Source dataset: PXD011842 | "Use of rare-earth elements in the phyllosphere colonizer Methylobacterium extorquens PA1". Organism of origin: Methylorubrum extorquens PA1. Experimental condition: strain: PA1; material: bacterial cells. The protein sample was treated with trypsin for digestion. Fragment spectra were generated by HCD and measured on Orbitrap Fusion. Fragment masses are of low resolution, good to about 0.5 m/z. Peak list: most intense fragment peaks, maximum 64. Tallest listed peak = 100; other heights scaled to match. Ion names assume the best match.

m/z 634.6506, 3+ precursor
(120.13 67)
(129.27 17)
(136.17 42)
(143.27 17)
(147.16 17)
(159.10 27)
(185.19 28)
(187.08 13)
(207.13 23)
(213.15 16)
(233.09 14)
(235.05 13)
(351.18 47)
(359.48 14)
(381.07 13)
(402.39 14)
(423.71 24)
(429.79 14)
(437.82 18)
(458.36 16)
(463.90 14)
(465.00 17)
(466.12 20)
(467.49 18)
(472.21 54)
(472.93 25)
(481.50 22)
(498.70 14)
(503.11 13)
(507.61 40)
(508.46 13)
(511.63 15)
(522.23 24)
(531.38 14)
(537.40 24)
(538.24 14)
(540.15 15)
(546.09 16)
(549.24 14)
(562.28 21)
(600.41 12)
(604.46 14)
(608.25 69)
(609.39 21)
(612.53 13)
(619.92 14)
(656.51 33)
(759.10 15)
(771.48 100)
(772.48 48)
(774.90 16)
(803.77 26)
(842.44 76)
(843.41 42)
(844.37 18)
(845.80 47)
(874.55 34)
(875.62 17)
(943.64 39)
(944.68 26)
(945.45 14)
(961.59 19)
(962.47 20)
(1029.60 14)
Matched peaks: 147.16 = y1, 351.18 = y3, 537.40 = y5, 608.25 = y6, 771.48 = y7, 842.44 = y8, 656.51 = b6, 402.39 = b7++, 874.55 = b8, 437.82 = b8++, 961.59 = b9, 481.50 = b9++, 129.27 = y1-H2O, 120.13 = immonium F, 136.17 = immonium Y, 609.39 = y6 iso1, 772.48 = y7 iso1, 843.41 = y8 iso1, 875.62 = b8 iso1
Candidate: SSRIPDFASVAYAADGFK 0.99
Calculated monoisotopic mass: 1900.9319 Da | Mass error: -1.0 ppm | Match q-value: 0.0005 | Neutral mass: 1900.930 Da | Order not shown by the fragments: S1-D6, A14-D15, G16-F17